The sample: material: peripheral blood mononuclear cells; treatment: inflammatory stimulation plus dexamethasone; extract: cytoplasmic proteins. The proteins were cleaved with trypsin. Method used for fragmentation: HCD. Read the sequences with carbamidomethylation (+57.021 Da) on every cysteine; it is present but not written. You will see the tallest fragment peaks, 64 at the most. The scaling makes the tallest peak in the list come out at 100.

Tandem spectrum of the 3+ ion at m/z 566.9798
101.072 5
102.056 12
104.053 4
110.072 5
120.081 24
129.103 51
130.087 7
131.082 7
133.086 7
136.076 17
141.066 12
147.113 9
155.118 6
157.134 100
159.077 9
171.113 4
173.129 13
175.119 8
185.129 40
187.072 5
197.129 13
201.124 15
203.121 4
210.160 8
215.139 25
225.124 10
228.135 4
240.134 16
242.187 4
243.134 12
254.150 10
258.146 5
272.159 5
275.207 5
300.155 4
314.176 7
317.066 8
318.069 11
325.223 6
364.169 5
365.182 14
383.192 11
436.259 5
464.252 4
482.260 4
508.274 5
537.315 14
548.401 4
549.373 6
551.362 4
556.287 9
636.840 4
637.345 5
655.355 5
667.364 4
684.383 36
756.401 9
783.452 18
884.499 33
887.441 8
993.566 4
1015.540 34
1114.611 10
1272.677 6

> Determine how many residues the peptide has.
Peptide length = 15 residues.

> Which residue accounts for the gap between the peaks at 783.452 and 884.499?
Gap of 101.047 observed, consistent with residue mass 101.048 for threonine (T).

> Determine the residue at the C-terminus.
That is lysine (K).

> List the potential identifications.
ALELGTVMTVFSFRK (confidence 99%)

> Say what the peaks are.
147.11 = y1 +K, 537.32 = y4 +SFR, 783.45 = y6 +VF, 884.50 = y7 +T, 508.27 = y8++ +M, 1114.61 = y9 +V, 1272.68 = y11 +GT, 636.84 = y11++, 185.13 = b2 +AL, 129.10 = y1-H2O, 130.09 = y1-NH3, 667.36 = y5-NH3, 157.13 = a2, 131.08 = int GT-CO, 141.07 = int GT-H2O, 159.08 = int GT, 171.11 = int LG, 173.13 = int TV-CO, 201.12 = int TV, 215.14 = int LE-CO, 225.12 = int LE-H2O, 240.13 = int GTV-H2O, 243.13 = int LE, 254.15 = int LGT-H2O, 258.15 = int GTV, 272.16 = int LGT, 300.16 = int ELG, 102.06 = imm(E), 104.05 = imm(M), 120.08 = imm(F), 637.35 = y11++ isotope

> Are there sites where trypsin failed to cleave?
Uncut after R14; total 1.

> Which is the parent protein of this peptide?
1-phosphatidylinositol 4,5-bisphosphate phosphodiesterase gamma-2 (PLCG2, P16885), residues 21 to 35.

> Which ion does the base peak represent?
m/z 157.134 is due to a2, that is, the first 2 residues (AL), charge 1+, minus CO.